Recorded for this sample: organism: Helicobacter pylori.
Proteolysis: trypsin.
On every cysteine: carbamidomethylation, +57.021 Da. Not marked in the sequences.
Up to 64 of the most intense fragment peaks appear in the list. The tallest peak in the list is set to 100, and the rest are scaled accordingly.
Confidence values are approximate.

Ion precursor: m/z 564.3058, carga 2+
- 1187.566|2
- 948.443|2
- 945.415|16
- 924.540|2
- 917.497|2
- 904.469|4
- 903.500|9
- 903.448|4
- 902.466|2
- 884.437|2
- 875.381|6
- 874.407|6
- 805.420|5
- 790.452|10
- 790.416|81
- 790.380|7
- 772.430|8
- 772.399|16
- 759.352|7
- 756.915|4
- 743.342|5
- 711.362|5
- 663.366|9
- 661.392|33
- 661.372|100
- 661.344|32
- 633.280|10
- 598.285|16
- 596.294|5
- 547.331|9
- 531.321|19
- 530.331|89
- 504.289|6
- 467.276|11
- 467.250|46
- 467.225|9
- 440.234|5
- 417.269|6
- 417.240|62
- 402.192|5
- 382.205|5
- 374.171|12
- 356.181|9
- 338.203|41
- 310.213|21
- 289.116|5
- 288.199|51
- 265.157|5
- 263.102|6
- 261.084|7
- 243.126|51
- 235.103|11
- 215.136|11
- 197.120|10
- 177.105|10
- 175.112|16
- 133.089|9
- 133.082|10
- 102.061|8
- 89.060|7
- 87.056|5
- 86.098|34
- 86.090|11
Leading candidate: [-17.0265]-QLLEMIEIR, confident
PTMs: cyclisation to pyroglutamate on the N-terminus; Elemental formula: C50H86N12O15S; Monoisotopic mass: 1126.6056 Da; Error: -7.6 ppm; Bond coverage: 7 of 8; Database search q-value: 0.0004; Precursor neutral mass: 1126.597 Da; Order taken from the database: Q1-L2
Peak assignments: 86.098 [immonium L/I]; 175.112 [y1]; 197.120 [a2]; 261.084 [EM internal]; 288.199 [y2]; 310.213 [a3]; 338.203 [b3]; 374.171 [LEM internal]; 417.240 [y3]; 467.250 [b4]; 530.331 [y4]; 598.285 [b5]; 661.372 [y5]; 711.362 [b6]; 772.399 [y6-H2O]; 790.416 [y6]; 903.500 [y7]